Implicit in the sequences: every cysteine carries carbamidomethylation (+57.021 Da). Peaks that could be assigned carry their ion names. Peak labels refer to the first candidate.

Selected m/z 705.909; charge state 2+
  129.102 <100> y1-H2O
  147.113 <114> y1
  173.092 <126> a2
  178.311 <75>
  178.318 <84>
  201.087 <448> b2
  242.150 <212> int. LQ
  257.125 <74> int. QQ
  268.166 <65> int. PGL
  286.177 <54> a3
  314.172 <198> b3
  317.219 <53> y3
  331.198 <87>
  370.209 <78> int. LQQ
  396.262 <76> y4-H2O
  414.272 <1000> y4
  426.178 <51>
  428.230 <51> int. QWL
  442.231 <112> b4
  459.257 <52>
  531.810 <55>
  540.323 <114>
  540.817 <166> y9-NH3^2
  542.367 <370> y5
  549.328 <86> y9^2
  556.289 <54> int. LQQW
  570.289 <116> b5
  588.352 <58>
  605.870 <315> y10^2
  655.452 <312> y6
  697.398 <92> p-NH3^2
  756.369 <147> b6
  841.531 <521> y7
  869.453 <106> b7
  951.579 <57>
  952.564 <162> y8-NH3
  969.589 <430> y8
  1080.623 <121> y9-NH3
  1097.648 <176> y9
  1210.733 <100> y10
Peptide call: AELQQWLKPGLK (high, 99%)
Modified residues: none; Chemical formula: C66H107N17O17; Monoisotopic mass: 1409.8031 Da; Intensity explained: 90%; Bonds covered: 9 of 11; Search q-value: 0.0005; Source protein: Monocyte differentiation antigen CD14 (CD14, P08571); Protein's organism: Homo sapiens; Termini: one end was not made by the enzyme

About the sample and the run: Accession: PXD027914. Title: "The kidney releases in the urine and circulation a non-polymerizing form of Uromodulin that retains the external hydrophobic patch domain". In terms of species, the sample is from Homo sapiens. The sample: method: Orbitrap Fusion Lumos, trypsin digest, EThcD. Enzymatic digestion was performed using trypsin. For these spectra the fragmentation method was HCD.